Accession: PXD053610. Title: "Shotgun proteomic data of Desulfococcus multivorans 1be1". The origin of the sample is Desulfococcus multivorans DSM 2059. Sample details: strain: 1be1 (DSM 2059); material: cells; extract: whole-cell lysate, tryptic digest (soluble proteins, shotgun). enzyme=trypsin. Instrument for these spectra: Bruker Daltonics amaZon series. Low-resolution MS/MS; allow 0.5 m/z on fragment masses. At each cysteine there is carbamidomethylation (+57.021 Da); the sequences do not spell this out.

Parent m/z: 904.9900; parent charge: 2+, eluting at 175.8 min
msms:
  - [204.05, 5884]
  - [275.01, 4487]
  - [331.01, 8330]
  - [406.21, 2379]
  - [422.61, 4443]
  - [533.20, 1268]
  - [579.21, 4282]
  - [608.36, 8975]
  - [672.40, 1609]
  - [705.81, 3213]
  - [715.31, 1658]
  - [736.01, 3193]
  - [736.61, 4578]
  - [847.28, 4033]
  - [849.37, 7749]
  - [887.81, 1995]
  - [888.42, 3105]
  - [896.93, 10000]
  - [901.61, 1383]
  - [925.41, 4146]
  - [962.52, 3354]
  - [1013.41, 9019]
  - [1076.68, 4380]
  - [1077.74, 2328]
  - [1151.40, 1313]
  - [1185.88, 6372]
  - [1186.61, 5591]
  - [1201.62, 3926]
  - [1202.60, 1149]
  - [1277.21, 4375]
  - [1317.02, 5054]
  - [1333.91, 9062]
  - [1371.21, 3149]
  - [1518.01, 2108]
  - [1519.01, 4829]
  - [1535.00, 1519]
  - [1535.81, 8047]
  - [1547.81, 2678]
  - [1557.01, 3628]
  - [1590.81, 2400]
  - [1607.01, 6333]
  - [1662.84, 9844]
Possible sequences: {"AFSGIGSLNLLQDAFAGK": 0.99}
Mods: none; Calculated mass: 1807.9468 Da; Error: +10.3 ppm; Share of listed intensity explained: 46%; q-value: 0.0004; Protein match: RNA binding S1 domain protein (dsmv_2230, S7TWH3); Position in protein: 99-116; Organism: Desulfococcus multivorans; Observed mass: 1807.965 Da
Assigned peaks: 204.05 y2; 275.01 y3; 608.36 y6; 736.61 y7; 849.37 y8; 962.52 y9; 1076.68 y10; 1333.91 y13; 1590.81 y16; 533.20 b6; 847.28 b9; 1201.62 b12; 1535.00 b15; 1662.84 b17; 715.31 b8-H2O; 896.93 precursor-NH3²⁺; 1077.74 y10 iso1; 1202.60 b12 iso1